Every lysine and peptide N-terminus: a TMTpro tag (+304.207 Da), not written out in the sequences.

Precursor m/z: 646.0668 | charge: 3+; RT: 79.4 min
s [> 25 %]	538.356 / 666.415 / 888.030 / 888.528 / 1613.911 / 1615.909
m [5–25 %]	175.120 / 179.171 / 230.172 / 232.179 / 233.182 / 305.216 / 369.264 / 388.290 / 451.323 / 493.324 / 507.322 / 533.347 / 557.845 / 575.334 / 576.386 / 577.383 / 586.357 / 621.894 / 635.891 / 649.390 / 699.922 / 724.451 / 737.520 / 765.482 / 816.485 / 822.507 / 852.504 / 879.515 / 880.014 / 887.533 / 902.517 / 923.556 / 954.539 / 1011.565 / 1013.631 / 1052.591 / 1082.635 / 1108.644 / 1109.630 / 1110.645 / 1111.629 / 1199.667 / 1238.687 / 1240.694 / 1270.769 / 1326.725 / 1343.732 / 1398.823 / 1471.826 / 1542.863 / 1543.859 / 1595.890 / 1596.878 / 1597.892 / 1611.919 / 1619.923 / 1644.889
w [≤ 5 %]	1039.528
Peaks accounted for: 305.216 [tag ion], 369.264 [b1++], 451.323 [y1+], 507.322 [b3++], 538.356 [y2+], 557.845 [b4++], 586.357 [b5++], 635.891 [b6++], 649.390 [y3-NH3+], 666.415 [y3+], 699.922 [b7++], 737.520 [b1+], 765.482 [y4+], 822.507 [y5+], 923.556 [y6+], 1013.631 [b3+], 1052.591 [y7+], 1199.667 [y8+], 1270.769 [b6+], 1398.823 [b7+]
Best hit: KFETGVQSK [0.99]
Error: +9.0 ppm; Neutral mass: 1935.179 Da; Order not shown by the fragments: none

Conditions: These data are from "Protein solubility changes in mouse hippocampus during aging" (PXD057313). The material is from Mus musculus. Experimental condition: run type: fraction series; material: hippocampus; fraction: 10. Digestion was done with trypsin. Instrument: Orbitrap Exploris 480; fragmentation: HCD.